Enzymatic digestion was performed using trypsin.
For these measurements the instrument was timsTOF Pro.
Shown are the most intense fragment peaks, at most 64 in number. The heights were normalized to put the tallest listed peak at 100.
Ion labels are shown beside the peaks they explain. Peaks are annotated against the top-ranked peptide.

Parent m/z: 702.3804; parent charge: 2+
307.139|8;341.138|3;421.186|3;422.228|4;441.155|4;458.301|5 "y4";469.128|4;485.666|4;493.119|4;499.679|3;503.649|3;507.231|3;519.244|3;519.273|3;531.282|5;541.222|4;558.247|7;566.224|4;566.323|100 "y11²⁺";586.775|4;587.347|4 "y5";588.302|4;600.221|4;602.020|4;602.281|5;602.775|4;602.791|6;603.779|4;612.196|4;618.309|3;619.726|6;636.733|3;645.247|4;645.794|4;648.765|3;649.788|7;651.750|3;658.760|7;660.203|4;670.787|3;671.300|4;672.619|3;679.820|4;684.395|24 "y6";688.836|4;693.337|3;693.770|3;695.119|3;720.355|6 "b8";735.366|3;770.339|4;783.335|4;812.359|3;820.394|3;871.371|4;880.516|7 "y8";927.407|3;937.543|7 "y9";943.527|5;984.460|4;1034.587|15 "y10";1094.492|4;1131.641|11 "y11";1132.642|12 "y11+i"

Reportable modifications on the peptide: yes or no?
No, none to report.

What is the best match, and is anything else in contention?
GSQPPGPVPEGLIR
Reliability: very strong